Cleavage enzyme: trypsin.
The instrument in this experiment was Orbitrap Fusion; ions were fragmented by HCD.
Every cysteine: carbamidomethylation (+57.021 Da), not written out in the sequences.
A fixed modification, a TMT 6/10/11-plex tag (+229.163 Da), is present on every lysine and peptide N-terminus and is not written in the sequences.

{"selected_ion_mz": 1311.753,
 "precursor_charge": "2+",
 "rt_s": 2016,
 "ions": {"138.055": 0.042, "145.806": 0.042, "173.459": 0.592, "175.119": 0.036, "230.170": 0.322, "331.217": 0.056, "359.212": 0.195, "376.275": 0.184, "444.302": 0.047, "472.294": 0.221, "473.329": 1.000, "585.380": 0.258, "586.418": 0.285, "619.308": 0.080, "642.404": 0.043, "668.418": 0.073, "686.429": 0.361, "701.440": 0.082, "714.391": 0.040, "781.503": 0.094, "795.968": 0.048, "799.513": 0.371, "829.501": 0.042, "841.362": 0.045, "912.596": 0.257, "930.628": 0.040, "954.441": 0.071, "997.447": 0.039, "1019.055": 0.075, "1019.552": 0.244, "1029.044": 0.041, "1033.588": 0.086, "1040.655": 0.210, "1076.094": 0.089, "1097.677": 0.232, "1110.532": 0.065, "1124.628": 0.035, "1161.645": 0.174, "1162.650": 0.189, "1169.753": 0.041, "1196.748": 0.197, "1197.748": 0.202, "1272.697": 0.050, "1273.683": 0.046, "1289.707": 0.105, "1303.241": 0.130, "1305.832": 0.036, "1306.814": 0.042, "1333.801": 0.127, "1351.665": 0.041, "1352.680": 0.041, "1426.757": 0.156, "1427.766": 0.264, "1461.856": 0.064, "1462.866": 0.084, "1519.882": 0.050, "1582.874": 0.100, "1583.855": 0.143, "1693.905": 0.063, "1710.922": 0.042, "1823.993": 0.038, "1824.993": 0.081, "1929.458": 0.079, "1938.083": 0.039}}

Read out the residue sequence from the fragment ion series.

Since the precursor at m/z 1311.753 has charge 2+, its neutral mass is 2621.491 Da.

y ions, from the C-terminus, starting at water plus a proton (19.018):
y1 376.275: +357.257 = K(+229.16)
y2 473.329: +97.054 = P
y3 586.418: +113.089 = L/I
y4 701.440: +115.022 = D
y5 829.501: +128.061 = Q
y7 1033.588: +204.087 = a gap that fits F + G (order open)
y 1161.645: +128.057 = a gap that fits Q, or A + G (order open)
y 1289.707: +128.062 = Q
y 1426.757: +137.050 = H
y 1710.922: +284.165 = a gap that fits Q + R (order open)
y 1823.993: +113.071 = L/I
MH+ - last y ion: 798.51 = a gap, not read here

b ions, from the N-terminus, starting at a proton (1.007):
b1 359.212: +358.205 = E with the terminal +229.16
b2 472.294: +113.082 = L/I
b3 585.380: +113.086 = L/I
b4 686.429: +101.049 = T
b5 799.513: +113.084 = L/I
b6 912.596: +113.083 = L/I
b7 1040.655: +128.059 = Q
b8 1097.677: +57.022 = G
b9 1196.748: +99.071 = V
b10 1333.801: +137.053 = H
b11 1461.856: +128.055 = Q

The steps fix ELLTLLQGVHQ[128.057 Da][204.087 Da]QDLPK, where a mass stands for residues that they leave open. I and L are not distinguished.

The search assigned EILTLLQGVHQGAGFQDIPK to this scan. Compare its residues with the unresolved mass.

Gap 128.057 -> GA (128.059)
Gap 204.087 -> GF (204.090)
Its calculated mass is 2621.495 Da, and the precursor gives 2621.491.

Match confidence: very strong, 99%
Peak annotations: 473.329 (y2); 799.513 (b5); 686.429 (b4); 230.170 (intact tag); 586.418 (y3); 1427.766 (y11 M+1); 585.380 (b3); 912.596 (b6); 1097.677 (b8); 472.294 (b2); 1040.655 (b7); 1197.748 (b9 M+1); 1196.748 (b9); 359.212 (b1); 1162.650 (y9 M+1); 376.275 (y1); 1161.645 (y9); 1426.757 (y11); 1303.241 (prec-NH3++); 1333.801 (b10); 1289.707 (y10); 781.503 (b5-H2O); 1033.588 (y7); 1462.866 (b11 M+1); 701.440 (y4); 1824.993 (y15 M+1); 1019.055 (b17++); 668.418 (b4-H2O); 1461.856 (b11); 1693.905 (y14-NH3); 331.217 (a1); 444.302 (a2); 1710.922 (y14); 829.501 (y5); 1823.993 (y15)